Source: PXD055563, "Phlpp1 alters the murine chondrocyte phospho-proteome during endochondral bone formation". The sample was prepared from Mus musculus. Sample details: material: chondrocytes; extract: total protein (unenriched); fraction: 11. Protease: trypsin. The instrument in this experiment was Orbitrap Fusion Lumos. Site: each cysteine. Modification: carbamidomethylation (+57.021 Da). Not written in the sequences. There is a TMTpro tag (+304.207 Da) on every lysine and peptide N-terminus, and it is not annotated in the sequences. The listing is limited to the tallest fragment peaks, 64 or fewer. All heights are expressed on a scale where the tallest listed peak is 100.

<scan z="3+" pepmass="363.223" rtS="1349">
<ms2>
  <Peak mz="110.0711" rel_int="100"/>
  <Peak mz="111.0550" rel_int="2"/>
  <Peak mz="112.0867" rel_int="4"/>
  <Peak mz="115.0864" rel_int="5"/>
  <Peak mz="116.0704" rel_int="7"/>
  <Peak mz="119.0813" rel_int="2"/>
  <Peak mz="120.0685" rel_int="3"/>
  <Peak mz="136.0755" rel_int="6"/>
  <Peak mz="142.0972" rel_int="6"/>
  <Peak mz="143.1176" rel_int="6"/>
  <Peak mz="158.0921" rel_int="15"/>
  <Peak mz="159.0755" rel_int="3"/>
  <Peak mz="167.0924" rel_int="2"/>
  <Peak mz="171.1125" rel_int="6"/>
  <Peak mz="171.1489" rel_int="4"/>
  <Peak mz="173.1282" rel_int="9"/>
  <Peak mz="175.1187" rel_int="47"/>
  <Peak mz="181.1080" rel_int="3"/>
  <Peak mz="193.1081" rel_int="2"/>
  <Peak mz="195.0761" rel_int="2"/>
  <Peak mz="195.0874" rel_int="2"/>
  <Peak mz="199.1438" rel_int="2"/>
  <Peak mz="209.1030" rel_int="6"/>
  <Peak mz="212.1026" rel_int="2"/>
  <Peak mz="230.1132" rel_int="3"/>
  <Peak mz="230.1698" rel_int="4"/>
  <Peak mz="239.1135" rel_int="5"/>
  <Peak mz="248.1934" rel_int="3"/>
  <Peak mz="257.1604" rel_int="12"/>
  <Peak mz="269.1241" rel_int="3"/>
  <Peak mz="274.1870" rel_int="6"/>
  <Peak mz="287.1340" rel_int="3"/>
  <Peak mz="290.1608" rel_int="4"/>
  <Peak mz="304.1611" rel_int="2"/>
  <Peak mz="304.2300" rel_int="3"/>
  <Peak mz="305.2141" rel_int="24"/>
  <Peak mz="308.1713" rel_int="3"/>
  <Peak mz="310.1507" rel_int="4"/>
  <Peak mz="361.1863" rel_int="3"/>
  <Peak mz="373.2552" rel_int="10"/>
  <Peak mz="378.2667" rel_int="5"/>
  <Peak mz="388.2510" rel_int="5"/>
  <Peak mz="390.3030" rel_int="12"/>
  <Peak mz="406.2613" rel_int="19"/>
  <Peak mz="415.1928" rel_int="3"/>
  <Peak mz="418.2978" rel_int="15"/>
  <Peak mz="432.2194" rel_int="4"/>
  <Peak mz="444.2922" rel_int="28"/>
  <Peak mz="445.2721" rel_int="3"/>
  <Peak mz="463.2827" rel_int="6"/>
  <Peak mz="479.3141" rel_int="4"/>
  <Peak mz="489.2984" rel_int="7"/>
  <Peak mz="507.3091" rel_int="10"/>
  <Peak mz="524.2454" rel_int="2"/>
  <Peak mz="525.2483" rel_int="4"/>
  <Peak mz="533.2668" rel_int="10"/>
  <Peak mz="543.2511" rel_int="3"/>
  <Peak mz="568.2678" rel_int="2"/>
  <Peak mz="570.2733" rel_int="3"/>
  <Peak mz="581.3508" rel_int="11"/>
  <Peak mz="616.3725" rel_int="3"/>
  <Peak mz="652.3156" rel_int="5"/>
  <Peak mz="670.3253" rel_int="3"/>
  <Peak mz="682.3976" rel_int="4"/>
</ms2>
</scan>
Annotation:
175.1187 → y1
274.1870 → y2
373.2552 → y3
444.2922 → y4
581.3508 → y5
682.3976 → y6
406.2613 → b1
507.3091 → b2
158.0921 → y1-NH3
257.1604 → y2-NH3
489.2984 → b2-H2O
378.2667 → a1
479.3141 → a2
616.3725 → a3
143.1176 → internal AV-CO
171.1125 → internal AV
171.1489 → internal VV-CO
181.1080 → internal HA-CO
199.1438 → internal VV
209.1030 → internal HA
239.1135 → internal TH
308.1713 → internal HAV
310.1507 → internal THA
110.0711 → imm(H)
112.0867 → imm(R-NH3)
305.2141 → cleaved tag
First choice: TTHAVVR
Probability correct: 0.99
Modifications: only the fixed ones | Elemental formula: C41[13C]7H83N13[15N]2O13 | Calculated mass: 1086.6470 Da | Intensity explained: 68% | Bonds covered: 6 of 6 | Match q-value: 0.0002 | Protein match: Adenosine deaminase (Ada, P03958) | Organism: Mus musculus